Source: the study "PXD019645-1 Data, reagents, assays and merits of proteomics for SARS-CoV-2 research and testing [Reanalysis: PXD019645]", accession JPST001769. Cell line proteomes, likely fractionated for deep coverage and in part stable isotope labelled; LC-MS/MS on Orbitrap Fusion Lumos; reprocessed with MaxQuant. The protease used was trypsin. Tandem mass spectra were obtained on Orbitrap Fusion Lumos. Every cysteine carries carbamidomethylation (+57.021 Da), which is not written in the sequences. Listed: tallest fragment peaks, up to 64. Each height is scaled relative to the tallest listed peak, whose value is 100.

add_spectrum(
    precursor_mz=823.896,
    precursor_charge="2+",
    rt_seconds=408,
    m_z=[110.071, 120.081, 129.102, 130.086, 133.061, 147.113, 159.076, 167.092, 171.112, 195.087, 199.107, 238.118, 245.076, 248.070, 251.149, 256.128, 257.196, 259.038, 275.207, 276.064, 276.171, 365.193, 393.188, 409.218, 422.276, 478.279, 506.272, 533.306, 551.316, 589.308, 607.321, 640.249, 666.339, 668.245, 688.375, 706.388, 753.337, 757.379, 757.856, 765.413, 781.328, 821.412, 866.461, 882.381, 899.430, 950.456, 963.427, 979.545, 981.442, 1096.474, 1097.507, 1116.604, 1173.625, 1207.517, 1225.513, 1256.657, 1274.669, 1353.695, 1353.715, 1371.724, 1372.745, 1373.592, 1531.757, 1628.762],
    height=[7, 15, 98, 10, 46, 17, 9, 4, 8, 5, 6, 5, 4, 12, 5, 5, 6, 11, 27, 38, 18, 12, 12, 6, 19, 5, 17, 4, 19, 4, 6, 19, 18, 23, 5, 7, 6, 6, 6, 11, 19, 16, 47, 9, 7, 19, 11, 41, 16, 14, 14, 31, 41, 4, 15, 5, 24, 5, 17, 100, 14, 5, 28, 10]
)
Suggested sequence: DCPTGHLTVDEFKK (prob. 99%)
Formula: C71H111N19O24S
Monoisotopic mass: 1645.7770 Da
Intensity explained: 82%
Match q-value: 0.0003
Neutral mass: 1645.777 Da
Order not fixed by the main ion series: none
Annotation:
mz,ion
110.071,imm. H
120.081,imm. F
129.102,y1-H2O
130.086,y1-NH3
147.113,y1
159.076,int. TG
167.092,int. GH-CO
171.112,int. PT-CO
195.087,int. GH
199.107,int. PT
238.118,int. PTG-H2O
245.076,int. DE
248.070,a2
251.149,int. HL
256.128,int. PTG
257.196,y2-H2O
275.207,y2
276.064,b2
276.171,int. FK
393.188,int. PTGH
409.218,int. TGHL
422.276,y3
506.272,int. PTGHL
533.306,y4-H2O
551.316,y4
607.321,int. PTGHLT
640.249,a6
666.339,y5
668.245,b6
753.337,a7
757.379,y13-H2O++
765.413,y6
781.328,b7
866.461,y7
882.381,b8
963.427,b9-H2O
979.545,y8
981.442,b9
1096.474,b10
1116.604,y9
1173.625,y10
1225.513,b11
1256.657,y11-H2O
1274.669,y11
1353.715,y12-H2O
1371.724,y12
1531.757,y13